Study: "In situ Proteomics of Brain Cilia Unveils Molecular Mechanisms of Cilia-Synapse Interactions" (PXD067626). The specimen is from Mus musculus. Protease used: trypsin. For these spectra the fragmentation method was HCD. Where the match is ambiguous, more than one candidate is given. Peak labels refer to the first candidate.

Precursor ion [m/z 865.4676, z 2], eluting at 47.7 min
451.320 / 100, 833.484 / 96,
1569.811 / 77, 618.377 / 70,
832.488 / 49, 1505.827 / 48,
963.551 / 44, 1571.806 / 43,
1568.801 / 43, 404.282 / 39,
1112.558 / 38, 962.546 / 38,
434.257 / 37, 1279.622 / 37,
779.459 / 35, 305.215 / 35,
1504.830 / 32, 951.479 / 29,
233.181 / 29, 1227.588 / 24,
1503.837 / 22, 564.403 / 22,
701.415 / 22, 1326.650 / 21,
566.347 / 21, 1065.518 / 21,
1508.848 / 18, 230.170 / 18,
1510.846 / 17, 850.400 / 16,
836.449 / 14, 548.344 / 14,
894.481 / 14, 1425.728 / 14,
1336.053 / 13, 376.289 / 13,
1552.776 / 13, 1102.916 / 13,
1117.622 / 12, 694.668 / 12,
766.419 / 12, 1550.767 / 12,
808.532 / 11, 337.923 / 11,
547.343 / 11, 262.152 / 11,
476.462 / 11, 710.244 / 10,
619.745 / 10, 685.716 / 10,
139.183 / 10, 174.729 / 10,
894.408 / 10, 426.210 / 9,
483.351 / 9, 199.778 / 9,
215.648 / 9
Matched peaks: 451.32 y1 +K[+304.2071], 566.35 y2 +D, 779.46 y4 +NV, 894.48 y5 +D, 1112.56 y7 +SM, 1227.59 y8 +D, 1326.65 y9 +V, 404.28 b1 +[+304.2071]-V, 618.38 b3 +VD, 836.45 b5 +SM, 951.48 b6 +D, 1065.52 b7 +N, 1279.62 b9 +VD, 376.29 a1, 305.22 intact tag
Possible peptides:
  [+304.2071]-VVDSMDNVDK[+304.2071] 0.99
Modifications: a TMTpro tag on the N-terminus and a TMTpro tag on K10; Theoretical neutral mass: 1728.9213 Da; Precursor error: -0.4 ppm; Bond coverage: 8 of 9; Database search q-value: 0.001; From protein: Large ribosomal subunit protein uL29m (Mrpl47, Q8K2Y7); Measured neutral mass: 1728.921 Da; Stretches of unproven order: S4-M5